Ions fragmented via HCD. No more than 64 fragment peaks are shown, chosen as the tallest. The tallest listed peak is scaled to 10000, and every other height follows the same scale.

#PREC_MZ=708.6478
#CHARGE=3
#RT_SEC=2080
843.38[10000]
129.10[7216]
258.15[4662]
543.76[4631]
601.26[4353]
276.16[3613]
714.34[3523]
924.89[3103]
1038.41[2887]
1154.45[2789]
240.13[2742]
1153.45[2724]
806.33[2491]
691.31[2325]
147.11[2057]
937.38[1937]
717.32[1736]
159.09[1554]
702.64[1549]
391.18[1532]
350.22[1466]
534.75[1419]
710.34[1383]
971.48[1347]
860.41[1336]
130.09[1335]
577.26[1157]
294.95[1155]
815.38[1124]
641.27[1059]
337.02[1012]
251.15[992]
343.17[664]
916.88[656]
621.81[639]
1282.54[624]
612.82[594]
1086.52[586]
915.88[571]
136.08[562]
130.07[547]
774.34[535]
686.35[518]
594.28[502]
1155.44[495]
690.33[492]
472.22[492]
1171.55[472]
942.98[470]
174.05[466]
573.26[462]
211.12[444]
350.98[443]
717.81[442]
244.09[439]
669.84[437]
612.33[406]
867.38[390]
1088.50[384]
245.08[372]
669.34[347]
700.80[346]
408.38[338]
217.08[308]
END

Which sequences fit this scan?
ARDEELEKDTMDNWDEK [very high]

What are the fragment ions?
129.10 = y1-H2O; 130.09 = y1-NH3; 147.11 = y1; 159.09 = W immonium; 211.12 = b2-NH3; 217.08 = internal DT; 245.08 = internal DE; 258.15 = y2-H2O; 276.16 = y2; 343.17 = b3; 391.18 = y3; 472.22 = b4; 534.75 = b9-H2O^2+; 543.76 = b9^2+; 577.26 = y4; 594.28 = b10^2+; 601.26 = b5; 641.27 = y10^2+; 686.35 = a6; 691.31 = y5; 702.64 = precursor-H2O^3+; 714.34 = b6; 717.32 = b12^2+; 774.34 = b13^2+; 806.33 = y6; 843.38 = b7; 867.38 = b14^2+; 915.88 = b15-H2O^2+; 924.89 = b15^2+; 937.38 = y7; 971.48 = b8; 1038.41 = y8; 1086.52 = b9; 1153.45 = y9; 1154.45 = y9 isotope

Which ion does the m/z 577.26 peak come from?
The peak at m/z 577.26 comes from y4, that is, the last 4 residues (WDEK), charge 1+.

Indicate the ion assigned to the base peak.
The ion observed at m/z 843.38 is b7. It represents the first 7 residues (ARDEELE), charge 1+.

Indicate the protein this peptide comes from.
Zinc finger CCCH domain-containing protein 15 (ZC3H15, Q8WU90), residues 140 to 156.